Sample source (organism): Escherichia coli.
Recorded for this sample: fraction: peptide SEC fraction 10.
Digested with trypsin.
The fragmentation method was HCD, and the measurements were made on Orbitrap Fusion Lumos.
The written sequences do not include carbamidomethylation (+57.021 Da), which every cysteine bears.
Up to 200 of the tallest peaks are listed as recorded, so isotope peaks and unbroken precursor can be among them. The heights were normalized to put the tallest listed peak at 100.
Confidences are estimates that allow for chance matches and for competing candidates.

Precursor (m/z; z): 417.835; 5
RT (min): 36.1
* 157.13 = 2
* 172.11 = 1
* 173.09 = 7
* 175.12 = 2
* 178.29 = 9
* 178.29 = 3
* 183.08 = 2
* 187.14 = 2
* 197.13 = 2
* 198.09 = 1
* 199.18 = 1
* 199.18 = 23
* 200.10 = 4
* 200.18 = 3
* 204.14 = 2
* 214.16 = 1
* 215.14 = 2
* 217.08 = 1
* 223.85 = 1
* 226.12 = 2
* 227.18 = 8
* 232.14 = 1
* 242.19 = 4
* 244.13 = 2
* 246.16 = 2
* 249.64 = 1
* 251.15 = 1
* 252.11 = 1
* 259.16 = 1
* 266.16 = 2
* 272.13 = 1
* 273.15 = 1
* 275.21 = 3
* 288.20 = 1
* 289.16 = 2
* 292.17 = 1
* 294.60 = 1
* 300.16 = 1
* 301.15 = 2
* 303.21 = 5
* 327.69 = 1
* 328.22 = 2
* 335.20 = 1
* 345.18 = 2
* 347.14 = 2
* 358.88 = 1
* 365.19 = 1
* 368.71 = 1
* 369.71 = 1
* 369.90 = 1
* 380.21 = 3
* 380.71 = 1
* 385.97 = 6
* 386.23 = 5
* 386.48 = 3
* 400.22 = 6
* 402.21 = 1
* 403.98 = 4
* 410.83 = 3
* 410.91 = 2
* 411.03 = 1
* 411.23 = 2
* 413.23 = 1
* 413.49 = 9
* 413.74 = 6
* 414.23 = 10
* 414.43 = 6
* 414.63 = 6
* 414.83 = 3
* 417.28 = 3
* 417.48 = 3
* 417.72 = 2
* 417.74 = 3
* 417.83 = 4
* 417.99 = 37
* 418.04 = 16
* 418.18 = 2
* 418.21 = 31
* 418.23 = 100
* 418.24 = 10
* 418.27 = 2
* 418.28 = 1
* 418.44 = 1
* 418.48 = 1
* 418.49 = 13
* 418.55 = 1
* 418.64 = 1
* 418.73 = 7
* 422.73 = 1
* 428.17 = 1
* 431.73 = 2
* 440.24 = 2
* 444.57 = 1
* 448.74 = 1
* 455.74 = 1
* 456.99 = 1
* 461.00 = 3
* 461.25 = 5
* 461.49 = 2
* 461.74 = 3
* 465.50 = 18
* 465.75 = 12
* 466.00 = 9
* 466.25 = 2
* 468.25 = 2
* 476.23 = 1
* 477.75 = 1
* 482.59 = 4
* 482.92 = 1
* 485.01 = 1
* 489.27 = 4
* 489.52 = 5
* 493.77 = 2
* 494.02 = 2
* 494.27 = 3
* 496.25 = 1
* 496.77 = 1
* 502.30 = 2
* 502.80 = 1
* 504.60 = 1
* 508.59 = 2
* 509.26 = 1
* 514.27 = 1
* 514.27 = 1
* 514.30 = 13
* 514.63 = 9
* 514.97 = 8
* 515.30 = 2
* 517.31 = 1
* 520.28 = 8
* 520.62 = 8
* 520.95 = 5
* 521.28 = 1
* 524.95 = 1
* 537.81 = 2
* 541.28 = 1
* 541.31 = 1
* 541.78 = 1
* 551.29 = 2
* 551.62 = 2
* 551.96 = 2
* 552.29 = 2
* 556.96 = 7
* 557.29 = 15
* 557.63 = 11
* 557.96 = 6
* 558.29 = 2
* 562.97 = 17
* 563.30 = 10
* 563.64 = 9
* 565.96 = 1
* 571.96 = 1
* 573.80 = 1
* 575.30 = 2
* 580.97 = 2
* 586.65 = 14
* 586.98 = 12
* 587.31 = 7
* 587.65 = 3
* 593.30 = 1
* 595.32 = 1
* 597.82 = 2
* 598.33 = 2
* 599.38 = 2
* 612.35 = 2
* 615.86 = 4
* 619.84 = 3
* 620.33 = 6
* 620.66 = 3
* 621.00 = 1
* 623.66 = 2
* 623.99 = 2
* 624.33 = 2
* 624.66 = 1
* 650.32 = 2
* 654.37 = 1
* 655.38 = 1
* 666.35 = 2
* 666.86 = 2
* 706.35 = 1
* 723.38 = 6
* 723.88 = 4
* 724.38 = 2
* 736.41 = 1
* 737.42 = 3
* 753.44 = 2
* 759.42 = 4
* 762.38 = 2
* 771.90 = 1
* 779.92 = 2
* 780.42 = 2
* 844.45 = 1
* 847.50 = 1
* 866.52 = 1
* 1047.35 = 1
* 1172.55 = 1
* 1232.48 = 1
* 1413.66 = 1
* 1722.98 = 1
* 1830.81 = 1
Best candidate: LLTAQINHLQGHFAEHKK (very strong, 99%)
Modifications: none
Elemental formula: C94H149N29O25
Monoisotopic mass: 2084.1279 Da
Share of listed intensity explained: 27%
Protein's organism: Escherichia coli
Measured neutral mass: 2084.139 Da
Matched peaks:
a2: 199.18
a2 isotope: 200.18
b2: 227.18
y2: 275.21
internal TAQ: 301.15
b3: 328.22
internal INH: 365.19
y6++: 380.21
y6++ isotope: 380.71
precursor-H2O^5: 414.23
precursor-NH3^5: 414.43
precursor-NH3^5 isotope: 414.63
precursor-NH3^5 2nd isotope: 414.83
precursor^5: 417.83
y11+++: 444.57
y7++: 448.74
y8-H2O++: 468.25
y12+++: 482.59
y12+++ isotope: 482.92
y13+++: 520.28
y13+++ isotope: 520.62
y13+++ 2nd isotope: 520.95
y13+++ 3rd isotope: 521.28
y9++: 541.28
y4: 541.31
y9++ isotope: 541.78
y14+++: 562.97
y14+++ isotope: 563.30
y14+++ 2nd isotope: 563.64
y15+++: 586.65
y15+++ isotope: 586.98
y15+++ 2nd isotope: 587.31
y15+++ 3rd isotope: 587.65
y5-NH3: 595.32
y10++: 597.82
y10++ isotope: 598.33
y5: 612.35
y16+++: 620.33
y16+++ isotope: 620.66
y16+++ 2nd isotope: 621.00
y11++: 666.35
y11++ isotope: 666.86
y12++: 723.38
y12++ isotope: 723.88
y12++ 2nd isotope: 724.38
y6: 759.42
y13++: 779.92
y13++ isotope: 780.42